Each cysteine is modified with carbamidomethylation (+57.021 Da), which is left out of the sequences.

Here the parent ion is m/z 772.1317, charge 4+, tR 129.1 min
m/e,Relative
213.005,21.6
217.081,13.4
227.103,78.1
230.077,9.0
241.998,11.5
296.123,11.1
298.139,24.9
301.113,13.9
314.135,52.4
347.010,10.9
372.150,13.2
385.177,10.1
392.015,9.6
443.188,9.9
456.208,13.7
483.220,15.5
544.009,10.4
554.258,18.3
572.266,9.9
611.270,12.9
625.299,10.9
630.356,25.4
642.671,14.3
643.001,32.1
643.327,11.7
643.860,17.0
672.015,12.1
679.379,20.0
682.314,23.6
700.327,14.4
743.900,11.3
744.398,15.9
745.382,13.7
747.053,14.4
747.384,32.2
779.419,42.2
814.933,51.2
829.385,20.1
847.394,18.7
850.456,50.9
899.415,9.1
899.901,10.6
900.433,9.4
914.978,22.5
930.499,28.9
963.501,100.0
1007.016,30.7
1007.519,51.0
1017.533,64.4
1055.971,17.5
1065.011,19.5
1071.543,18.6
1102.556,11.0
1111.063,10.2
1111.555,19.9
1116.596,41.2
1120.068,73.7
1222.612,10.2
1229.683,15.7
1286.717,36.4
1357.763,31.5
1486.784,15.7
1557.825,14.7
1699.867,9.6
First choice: SIDGGAAAGFPESPEAAAEAGLVSGKDNIIDR (high)
Modifications: none
Intensity explained: 85%
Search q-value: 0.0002
Annotation: int ES 217.081 | int PE 227.103 | int DN 230.077 | int PES-H2O 296.123 | b3-H2O 298.139 | int DGGA 301.113 | int PES 314.135 | b6-H2O 483.220 | b7-H2O 554.258 | b7 572.266 | int PESPEA 611.270 | b8-H2O 625.299 | y5 630.356 | y19+++ 642.671 | y19+++ iso1 643.001 | y12++ 643.860 | y13++ 679.379 | b9-H2O 682.314 | b9 700.327 | y14++ 743.900 | y14++ iso1 744.398 | y6 745.382 | y22+++ 747.053 | y22+++ iso1 747.384 | y15++ 779.419 | y16++ 814.933 | b10-H2O 829.385 | b10 847.394 | y17++ 850.456 | y18++ 914.978 | y8 930.499 | y19++ 963.501 | y20++ 1007.016 | y20++ iso1 1007.519 | y9 1017.533 | y21++ 1071.543 | y22-H2O++ 1111.063 | y22-NH3++ 1111.555 | y10 1116.596 | y22++ 1120.068 | y11 1229.683 | y12 1286.717 | y13 1357.763 | y14 1486.784 | y15 1557.825 | y17 1699.867

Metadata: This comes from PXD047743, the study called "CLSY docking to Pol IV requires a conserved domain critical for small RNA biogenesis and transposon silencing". Sample: Arabidopsis thaliana. The sample: material: flowers, immunoprecipitated. The protein sample was treated with trypsin for digestion. Analysis was carried out on Q Exactive.